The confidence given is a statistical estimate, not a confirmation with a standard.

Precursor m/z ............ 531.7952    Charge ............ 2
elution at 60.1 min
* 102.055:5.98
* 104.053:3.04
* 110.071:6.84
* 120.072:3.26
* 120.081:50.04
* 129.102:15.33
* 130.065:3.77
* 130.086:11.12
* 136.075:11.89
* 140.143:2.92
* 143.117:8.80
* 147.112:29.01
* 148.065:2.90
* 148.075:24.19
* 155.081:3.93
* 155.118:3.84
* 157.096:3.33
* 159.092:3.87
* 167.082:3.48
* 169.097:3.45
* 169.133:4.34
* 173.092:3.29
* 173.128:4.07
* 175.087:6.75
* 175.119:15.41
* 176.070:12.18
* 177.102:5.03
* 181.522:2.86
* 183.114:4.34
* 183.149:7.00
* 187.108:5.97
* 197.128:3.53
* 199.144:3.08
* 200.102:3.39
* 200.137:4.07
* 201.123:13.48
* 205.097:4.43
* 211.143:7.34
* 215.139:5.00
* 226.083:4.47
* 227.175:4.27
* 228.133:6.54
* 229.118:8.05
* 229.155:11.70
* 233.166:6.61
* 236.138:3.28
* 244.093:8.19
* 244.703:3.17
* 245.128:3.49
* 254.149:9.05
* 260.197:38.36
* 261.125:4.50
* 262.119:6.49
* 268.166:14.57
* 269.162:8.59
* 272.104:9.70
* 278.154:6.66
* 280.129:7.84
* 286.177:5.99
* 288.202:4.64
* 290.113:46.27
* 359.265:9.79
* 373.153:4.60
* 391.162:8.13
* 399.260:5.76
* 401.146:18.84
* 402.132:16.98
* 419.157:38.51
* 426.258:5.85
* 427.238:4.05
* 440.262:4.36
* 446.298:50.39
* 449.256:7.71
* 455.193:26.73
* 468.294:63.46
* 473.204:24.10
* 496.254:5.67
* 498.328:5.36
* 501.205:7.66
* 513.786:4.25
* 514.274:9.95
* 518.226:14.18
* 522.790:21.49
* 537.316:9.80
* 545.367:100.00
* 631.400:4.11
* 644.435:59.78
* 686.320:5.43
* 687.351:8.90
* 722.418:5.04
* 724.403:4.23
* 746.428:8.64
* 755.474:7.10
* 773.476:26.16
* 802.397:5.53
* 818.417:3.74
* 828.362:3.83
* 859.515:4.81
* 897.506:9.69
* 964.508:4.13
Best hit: [Formyl]-FNEVVSVLK (0.80)
Peak labels: Imm-E 102.055; Imm-F 120.081; y1-H2O 129.102; y1-NH3 130.086; y1 147.112; a1 148.075; int VS-H2O 169.097; b1 176.070; int VS 187.108; int VV 199.144; int EV-CO 201.123; y4-NH3^2 215.139; int NE-H2O 226.083; int EV 229.118; int NE 244.093; y2 260.197; a2 262.119; int VVS-H2O 268.166; b2-H2O 272.104; int VVS 286.177; b2 290.113; y3 359.265; a3 391.162; int VSVL 399.260; b3-H2O 401.146; b3-NH3 402.132; b3 419.157; y4 446.298; b4 518.226; precursor-H2O^2 522.790; y5 545.367; y6 644.435; b6-H2O 686.320; y7-H2O 755.474; y7 773.476

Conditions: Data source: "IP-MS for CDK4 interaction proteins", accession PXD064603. This one is from Homo sapiens. Experimental condition: strain: HEK-293T; material: cells; genotype: Flag-CDK4 overexpression; treatment: anti-Flag immunoprecipitation; time: 48 h after transfection; extract: Flag M2-agarose pull-down, SDS-PAGE. Proteins were digested with trypsin. Spectra from Orbitrap Fusion Lumos, fragmentation method HCD.